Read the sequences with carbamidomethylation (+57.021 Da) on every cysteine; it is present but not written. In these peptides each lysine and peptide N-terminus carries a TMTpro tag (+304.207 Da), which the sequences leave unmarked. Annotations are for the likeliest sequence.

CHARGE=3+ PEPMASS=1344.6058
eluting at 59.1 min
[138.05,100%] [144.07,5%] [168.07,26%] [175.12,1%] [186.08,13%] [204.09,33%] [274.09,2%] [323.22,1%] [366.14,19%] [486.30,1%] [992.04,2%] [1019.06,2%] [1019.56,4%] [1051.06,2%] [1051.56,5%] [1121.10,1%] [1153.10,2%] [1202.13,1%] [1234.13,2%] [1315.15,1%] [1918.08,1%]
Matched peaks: no assignments
Best match: no peptide assigned

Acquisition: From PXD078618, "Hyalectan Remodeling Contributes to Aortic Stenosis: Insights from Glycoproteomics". Biological source: Homo sapiens. The sample: material: aortic valve leaflet; extract: guanidine HCl extract, glycopeptide enriched (HILIC-Z); multiplexed groups: control valve, noncalcified and calcified regions of diseased valve, pooled reference. Digestion was done with trypsin. Recorded with HCD fragmentation (instrument: Orbitrap Ascend).